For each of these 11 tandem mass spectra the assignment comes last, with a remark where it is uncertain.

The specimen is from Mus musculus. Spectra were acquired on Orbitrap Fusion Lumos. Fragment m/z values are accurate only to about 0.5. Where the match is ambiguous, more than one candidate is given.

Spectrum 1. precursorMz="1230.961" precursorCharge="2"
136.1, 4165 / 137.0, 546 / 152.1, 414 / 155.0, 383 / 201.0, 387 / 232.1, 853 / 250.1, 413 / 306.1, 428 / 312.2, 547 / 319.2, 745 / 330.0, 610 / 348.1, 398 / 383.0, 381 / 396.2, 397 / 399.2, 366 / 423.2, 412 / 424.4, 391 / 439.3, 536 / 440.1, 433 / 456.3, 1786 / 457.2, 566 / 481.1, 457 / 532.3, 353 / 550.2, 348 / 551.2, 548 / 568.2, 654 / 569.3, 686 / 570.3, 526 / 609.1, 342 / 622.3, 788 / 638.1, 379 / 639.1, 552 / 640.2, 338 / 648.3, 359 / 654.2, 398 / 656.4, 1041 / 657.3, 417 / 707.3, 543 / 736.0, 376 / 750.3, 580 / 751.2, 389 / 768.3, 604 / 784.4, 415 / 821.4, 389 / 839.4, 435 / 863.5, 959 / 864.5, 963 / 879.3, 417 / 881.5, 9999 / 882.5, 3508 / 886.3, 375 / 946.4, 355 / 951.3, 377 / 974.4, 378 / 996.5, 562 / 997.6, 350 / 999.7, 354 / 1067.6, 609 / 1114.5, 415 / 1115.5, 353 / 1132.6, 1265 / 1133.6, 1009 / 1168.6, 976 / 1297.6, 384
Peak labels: 232.1 [y2]; 319.2 [y3]; 456.3 [y4]; 569.3 [y5]; 656.4 [y6]; 784.4 [y7]; 881.5 [y8]; 996.5 [y9]; 1067.6 [y10]; 1168.6 [y11]; 1297.6 [y12]; 201.0 [b2]; 863.5 [y8-H2O]; 864.5 [y8-NH3]; 399.2 [b4-H3PO4]; 457.2 [y4 13C]; 657.3 [y6 13C]; 882.5 [y8 13C]; 997.6 [y9 13C]
Hits: {"AES(ph)ES(ph)DGQAEETADPQSLHSGR": 0.65, "AESES(ph)DGQAEET(ph)ADPQSLHSGR": 0.15, "AES(ph)ESDGQAEET(ph)ADPQSLHSGR": 0.15}
Source protein: Eukaryotic translation initiation factor 4 gamma 3 (Eif4g3, Q80XI3)
Organism: Mus musculus

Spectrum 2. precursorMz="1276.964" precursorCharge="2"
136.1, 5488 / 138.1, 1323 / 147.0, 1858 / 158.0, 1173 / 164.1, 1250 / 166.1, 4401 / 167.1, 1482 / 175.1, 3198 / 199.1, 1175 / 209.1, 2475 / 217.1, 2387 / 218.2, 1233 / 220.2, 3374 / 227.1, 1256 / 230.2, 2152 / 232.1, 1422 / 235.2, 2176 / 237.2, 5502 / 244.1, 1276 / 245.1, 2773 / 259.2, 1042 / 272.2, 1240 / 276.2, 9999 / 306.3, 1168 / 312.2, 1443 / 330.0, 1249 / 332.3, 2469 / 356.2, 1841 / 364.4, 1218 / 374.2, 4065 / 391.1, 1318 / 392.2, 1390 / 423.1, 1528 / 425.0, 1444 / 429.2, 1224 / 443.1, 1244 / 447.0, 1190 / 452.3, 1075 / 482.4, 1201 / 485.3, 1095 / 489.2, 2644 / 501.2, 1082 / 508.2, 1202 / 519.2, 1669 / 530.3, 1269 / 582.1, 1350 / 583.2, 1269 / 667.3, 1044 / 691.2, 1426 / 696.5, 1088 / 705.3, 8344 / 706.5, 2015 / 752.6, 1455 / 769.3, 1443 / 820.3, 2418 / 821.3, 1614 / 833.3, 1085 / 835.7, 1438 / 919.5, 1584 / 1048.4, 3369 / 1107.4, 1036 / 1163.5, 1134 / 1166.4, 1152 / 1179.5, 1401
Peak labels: 175.1 [y1]; 276.2 [y2]; 391.1 [y3]; 519.2 [y4]; 705.3 [y5]; 820.3 [y6]; 919.5 [y7]; 1048.4 [y8]; 1163.5 [y9]; 237.2 [b2]; 158.0 [y1-NH3]; 259.2 [y2-NH3]; 374.2 [y3-NH3]; 501.2 [y4-H2O]; 209.1 [a2]; 306.3 [a3]; 706.5 [y5 13C]; 821.3 [y6 13C]
Hits: {"VHPFEDS(ph)DS(ph)SEDEVDWQDTR": 0.35, "VHPFEDS(ph)DSS(ph)EDEVDWQDTR": 0.30, "VHPFEDSDS(ph)S(ph)EDEVDWQDTR": 0.30}
Source protein: Serine/threonine-protein kinase RIO3 (Riok3, Q9DBU3)
Organism: Mus musculus

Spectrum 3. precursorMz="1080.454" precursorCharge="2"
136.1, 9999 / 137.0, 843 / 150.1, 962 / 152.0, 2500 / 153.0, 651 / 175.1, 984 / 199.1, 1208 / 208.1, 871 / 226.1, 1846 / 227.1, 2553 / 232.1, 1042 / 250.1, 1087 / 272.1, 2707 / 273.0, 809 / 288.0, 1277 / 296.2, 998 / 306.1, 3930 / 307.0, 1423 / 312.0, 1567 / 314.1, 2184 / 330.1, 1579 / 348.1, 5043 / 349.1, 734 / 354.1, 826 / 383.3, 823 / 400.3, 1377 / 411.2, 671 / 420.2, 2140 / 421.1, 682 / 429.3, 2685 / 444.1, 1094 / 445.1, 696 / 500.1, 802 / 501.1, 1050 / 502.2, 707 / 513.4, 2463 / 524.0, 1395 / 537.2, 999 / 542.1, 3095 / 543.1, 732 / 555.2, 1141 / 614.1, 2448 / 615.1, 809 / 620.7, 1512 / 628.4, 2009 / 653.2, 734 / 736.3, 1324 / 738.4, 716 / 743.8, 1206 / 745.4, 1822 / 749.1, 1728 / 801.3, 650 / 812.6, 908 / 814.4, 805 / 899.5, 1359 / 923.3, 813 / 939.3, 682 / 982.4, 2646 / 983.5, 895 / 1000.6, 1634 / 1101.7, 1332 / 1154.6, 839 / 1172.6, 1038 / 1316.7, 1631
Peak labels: 175.1 [y1]; 272.1 [y2]; 400.3 [y3]; 513.4 [y4]; 628.4 [y5]; 314.1 [b3]; 383.3 [y3-NH3]; 812.6 [y7-H3PO4]; 899.5 [y8-H3PO4]; 1000.6 [y9-H3PO4]; 1101.7 [y10-H3PO4]; 1172.6 [y11-H3PO4]; 1316.7 [y13-H3PO4]; 199.1 [b2-H2O]; 296.2 [b3-H2O]
Hits: {"ESPESDTGSATTSS(ph)DDIKPR": 0.75, "ESPESDTGSATTS(ph)SDDIKPR": 0.20}
Source protein: BTB/POZ domain-containing protein 8 (Btbd8, D3YUB6)
Organism: Mus musculus

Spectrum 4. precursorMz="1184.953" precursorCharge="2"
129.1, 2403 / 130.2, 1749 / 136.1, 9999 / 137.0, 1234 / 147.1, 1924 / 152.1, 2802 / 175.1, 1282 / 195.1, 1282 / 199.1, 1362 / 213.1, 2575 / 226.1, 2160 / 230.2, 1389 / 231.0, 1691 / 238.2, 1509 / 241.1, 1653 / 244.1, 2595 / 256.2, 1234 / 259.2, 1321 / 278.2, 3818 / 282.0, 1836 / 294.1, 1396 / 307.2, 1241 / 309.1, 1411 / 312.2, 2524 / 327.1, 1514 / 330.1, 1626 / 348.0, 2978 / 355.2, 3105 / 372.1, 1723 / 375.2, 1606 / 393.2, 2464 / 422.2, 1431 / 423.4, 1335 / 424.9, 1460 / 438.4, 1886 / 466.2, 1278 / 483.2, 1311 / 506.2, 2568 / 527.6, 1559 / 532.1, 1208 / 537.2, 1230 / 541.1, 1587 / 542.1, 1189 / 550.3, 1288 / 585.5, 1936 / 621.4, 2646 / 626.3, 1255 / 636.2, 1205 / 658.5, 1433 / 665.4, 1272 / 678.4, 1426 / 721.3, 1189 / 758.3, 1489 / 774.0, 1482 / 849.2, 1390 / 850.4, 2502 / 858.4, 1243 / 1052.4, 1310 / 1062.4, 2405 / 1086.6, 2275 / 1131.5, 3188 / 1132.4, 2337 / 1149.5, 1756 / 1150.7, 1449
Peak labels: none made
Hits: not identified

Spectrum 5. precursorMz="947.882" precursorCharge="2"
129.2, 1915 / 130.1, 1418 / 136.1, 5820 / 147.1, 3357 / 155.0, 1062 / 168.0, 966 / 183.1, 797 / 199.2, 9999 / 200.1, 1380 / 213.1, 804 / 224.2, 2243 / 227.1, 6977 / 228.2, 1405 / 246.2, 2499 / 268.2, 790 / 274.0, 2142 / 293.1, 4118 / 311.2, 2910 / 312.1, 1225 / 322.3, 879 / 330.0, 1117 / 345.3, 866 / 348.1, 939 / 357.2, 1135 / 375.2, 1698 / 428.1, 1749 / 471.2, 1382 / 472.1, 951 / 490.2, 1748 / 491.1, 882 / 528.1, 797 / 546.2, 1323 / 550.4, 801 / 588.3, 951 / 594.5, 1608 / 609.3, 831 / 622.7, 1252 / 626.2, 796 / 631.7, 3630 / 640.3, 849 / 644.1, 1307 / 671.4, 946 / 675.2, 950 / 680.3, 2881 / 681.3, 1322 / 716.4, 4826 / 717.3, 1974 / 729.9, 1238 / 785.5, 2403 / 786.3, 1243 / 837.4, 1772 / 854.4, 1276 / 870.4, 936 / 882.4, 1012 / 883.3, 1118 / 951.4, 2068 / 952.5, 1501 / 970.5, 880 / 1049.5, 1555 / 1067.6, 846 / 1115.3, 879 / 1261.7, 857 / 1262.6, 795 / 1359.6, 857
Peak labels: 147.1 [y1]; 246.2 [y2]; 375.2 [y3]; 490.2 [y4]; 716.4 [y6]; 883.3 [y7]; 970.5 [y8]; 729.9 [y12 2+]; 227.1 [b2]; 129.2 [y1-H2O]; 357.2 [y3-H2O]; 785.5 [y7-H3PO4]; 322.3 [b3-H2O]; 199.2 [a2]; 717.3 [y6 13C]; 786.3 [y7-H3PO4 13C]
Hits: {"LLLPGS(ph)S(ph)PSS(ph)PEDEVK": 0.75, "LLLPGSS(ph)PS(ph)S(ph)PEDEVK": 0.15, "LLLPGS(ph)SPS(ph)S(ph)PEDEVK": 0.05}
Source protein: Protein furry homolog (Fry, E9Q8I9)
Organism: Mus musculus

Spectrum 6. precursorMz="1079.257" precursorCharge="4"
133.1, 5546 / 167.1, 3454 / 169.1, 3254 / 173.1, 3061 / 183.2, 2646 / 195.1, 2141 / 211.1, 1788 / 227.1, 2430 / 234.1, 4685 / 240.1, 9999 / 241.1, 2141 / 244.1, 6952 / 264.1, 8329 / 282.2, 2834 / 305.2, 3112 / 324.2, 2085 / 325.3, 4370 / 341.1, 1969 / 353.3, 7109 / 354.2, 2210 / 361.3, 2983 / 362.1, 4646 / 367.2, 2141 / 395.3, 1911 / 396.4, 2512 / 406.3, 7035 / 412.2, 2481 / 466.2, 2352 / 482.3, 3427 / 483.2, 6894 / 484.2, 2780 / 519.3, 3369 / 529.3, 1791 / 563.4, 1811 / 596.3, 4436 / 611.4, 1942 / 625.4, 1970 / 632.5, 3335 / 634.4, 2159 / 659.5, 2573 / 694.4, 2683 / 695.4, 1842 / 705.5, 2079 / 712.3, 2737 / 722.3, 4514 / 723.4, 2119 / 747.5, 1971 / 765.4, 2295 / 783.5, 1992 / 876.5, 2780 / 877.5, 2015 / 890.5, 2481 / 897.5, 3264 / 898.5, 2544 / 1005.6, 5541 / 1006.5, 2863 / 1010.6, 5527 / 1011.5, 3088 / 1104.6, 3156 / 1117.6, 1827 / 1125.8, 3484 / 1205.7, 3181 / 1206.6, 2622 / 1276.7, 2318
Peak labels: none made
Hits: unassigned

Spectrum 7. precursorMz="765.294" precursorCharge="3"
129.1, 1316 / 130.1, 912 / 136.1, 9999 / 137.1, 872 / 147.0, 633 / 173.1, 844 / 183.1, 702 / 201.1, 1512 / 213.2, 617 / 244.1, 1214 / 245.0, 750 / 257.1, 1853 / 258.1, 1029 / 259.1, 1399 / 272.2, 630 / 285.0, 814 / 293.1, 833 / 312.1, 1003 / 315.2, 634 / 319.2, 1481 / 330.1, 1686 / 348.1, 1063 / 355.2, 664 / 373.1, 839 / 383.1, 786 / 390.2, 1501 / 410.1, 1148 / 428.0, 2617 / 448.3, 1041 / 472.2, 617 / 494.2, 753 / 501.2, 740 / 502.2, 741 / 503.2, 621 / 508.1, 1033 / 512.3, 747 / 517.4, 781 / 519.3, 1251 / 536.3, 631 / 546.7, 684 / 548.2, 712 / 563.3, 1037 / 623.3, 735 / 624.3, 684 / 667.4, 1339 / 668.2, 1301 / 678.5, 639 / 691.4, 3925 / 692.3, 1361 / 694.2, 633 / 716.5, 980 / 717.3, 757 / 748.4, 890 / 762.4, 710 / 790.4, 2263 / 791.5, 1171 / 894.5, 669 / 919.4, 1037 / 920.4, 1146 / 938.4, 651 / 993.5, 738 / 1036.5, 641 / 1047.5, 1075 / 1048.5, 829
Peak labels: none made
Hits: no reliable match

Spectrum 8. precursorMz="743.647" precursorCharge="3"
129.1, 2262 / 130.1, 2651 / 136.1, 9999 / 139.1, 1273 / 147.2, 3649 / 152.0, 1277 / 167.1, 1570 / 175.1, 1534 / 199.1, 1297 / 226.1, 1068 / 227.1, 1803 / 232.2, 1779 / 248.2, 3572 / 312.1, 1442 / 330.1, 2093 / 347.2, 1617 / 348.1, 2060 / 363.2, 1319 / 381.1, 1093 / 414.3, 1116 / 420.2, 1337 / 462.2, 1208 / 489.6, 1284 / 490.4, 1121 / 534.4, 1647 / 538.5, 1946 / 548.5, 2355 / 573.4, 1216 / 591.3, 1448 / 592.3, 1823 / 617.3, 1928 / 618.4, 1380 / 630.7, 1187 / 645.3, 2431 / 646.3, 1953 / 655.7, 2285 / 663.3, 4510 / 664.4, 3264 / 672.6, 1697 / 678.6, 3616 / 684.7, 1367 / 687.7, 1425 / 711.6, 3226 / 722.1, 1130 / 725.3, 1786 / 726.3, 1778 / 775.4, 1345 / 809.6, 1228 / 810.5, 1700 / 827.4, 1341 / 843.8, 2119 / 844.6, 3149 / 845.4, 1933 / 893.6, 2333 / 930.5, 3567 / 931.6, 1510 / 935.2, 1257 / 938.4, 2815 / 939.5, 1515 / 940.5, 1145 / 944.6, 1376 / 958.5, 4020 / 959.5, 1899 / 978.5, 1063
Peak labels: 147.2 [y1]; 248.2 [y2]; 347.2 [y3]; 462.2 [y4]; 591.3 [y5]; 129.1 [y1-H2O]; 775.4 [y7-H3PO4]; 938.4 [y8-H3PO4]; 167.1 [b2-H3PO4]; 958.5 [b10-H3PO4]; 548.5 [b11-H3PO4 2+]; 678.6 [b12 2+ or y11-H2O 2+]; 136.1 [immonium Y]; 939.5 [y8-H3PO4 13C]; 959.5 [b10-H3PO4 13C]
Hits: {"S(ph)PPRPSPGSLHYS(ph)DEDVTK": 0.95}
Elemental formula: C89H139N25O38P2
Theoretical neutral mass: 2227.9188 Da
Source protein: Protein sidekick-2 (Sdk2, Q6V4S5)
Organism: Mus musculus

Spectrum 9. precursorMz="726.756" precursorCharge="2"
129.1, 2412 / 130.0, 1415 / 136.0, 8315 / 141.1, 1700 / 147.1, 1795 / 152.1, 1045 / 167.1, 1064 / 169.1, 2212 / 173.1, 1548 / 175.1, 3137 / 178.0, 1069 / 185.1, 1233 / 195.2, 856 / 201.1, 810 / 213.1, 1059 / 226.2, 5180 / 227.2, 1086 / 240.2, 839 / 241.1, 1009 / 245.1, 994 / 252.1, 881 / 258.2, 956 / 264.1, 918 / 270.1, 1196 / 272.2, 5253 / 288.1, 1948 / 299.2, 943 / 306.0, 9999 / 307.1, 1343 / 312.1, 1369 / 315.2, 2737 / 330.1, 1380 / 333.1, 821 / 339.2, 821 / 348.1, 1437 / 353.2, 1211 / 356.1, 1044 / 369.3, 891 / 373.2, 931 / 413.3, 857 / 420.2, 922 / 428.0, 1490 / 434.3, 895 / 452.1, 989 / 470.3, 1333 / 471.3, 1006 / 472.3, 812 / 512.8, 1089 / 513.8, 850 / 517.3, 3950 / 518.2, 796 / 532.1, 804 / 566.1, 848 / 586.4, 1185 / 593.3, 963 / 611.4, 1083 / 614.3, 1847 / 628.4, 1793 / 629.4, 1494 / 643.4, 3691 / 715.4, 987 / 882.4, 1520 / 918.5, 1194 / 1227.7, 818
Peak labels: 175.1 [y1]; 333.1 [y3]; 420.2 [y4]; 517.3 [y5]; 173.1 [b2]; 288.1 [b3]; 245.1 [y2-NH3]; 315.2 [y3-H2O]; 586.4 [y6-H3PO4]; 643.4 [y7-H3PO4]; 270.1 [b3-H2O]; 614.3 [b7-H3PO4]; 518.2 [y5 13C]
Hits: {"DGDS(ph)GSLGS(ph)PSASR": 0.65, "DGDSGS(ph)LGS(ph)PSASR": 0.30}
Source protein: Sphingomyelin phosphodiesterase 3 (Smpd3, Q9JJY3)
Organism: Mus musculus

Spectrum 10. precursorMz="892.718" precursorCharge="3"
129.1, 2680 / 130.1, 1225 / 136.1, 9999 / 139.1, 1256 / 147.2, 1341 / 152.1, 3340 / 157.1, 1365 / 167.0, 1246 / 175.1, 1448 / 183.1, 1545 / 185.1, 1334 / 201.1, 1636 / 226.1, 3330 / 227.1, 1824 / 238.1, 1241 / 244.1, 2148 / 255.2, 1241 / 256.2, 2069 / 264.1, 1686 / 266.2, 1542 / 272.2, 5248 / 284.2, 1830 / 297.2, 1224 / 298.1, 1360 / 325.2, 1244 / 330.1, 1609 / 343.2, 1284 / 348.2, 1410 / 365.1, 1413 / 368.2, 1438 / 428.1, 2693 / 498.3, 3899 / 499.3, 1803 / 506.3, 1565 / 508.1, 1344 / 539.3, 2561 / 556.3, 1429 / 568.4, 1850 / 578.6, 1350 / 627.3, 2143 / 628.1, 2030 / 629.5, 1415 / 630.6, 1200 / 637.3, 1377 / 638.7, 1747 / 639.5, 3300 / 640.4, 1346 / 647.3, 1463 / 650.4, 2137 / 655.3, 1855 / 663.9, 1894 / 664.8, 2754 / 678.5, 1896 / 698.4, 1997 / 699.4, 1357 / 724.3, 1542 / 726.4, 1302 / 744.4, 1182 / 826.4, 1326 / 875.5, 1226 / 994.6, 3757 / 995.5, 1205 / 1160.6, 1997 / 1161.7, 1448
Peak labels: none made
Hits: no peptide assigned

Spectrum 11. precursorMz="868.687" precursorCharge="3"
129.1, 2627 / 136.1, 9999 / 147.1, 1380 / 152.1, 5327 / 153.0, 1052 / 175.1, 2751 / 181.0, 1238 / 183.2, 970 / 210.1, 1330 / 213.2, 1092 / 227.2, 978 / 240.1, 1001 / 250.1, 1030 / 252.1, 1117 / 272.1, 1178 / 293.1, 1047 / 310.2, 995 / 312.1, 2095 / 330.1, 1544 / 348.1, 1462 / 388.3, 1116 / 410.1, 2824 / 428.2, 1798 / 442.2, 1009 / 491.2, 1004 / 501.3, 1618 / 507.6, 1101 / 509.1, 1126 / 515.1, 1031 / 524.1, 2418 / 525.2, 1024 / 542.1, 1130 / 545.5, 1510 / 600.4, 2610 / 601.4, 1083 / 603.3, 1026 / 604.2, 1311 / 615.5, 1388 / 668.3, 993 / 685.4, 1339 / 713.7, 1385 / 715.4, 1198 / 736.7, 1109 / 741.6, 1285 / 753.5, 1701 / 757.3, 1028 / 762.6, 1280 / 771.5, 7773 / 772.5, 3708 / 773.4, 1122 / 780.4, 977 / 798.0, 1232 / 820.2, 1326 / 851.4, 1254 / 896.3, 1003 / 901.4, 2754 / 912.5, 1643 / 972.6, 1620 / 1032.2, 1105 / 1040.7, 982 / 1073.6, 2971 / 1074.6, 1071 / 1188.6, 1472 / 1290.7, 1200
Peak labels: 175.1 [y1]; 388.3 [y4]; 501.3 [y5]; 600.4 [y6]; 715.4 [y7]; 772.5 [y8]; 901.4 [y9]; 972.6 [y10]; 1073.6 [y11]; 1188.6 [y12]; 1040.7 [y20-H3PO4 2+]; 601.4 [y6 13C]; 773.4 [y8 13C]; 1074.6 [y11 13C]
Hits: {"S(ph)ASTES(ph)GFHNHTDTAEGDVLAAAR": 0.30, "S(ph)AS(ph)TESGFHNHTDTAEGDVLAAAR": 0.15, "S(ph)AST(ph)ESGFHNHTDTAEGDVLAAAR": 0.10, "SAS(ph)TES(ph)GFHNHTDTAEGDVLAAAR": 0.10, "another sequence or form": 0.35}